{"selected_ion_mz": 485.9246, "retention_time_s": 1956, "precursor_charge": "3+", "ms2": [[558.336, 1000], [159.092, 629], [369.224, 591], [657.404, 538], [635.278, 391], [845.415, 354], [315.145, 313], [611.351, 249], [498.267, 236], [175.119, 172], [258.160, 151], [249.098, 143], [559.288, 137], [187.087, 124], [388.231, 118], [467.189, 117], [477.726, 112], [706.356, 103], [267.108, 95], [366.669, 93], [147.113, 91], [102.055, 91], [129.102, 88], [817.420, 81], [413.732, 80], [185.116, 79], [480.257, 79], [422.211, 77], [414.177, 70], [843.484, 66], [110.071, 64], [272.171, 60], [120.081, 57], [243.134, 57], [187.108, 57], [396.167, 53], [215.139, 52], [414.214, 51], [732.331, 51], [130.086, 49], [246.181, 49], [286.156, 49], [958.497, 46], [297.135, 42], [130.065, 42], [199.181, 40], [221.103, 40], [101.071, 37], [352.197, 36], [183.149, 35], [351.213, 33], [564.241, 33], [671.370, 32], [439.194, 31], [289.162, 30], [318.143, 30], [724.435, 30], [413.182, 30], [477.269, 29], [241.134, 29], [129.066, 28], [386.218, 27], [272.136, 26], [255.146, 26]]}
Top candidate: DVDHPAPIIEPPR (99%)
Mods: none
Calculated mass: 1454.7518 Da
Mass error: +0.1 ppm
Backbone bonds with an ion: 9 of 12
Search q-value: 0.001
Observed mass: 1454.752 Da
Explained peaks: 102.055 (imm. E); 110.071 (imm. H); 175.119 (y1); 185.116 (y3++); 187.108 (a2); 255.146 (y2-NH3); 272.171 (y2); 318.143 (b6++); 351.213 (y3-H2O); 352.197 (y3-NH3); 366.669 (b7++); 369.224 (y3); 439.194 (a4); 467.189 (b4); 480.257 (y4-H2O); 498.267 (y4); 564.241 (b5); 611.351 (y5); 635.278 (b6); 724.435 (y6); 732.331 (b7); 817.420 (a8); 845.415 (b8); 958.497 (b9)

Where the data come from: The protease used was trypsin. The instrument in this experiment was Orbitrap Exploris 480; ions were fragmented by HCD.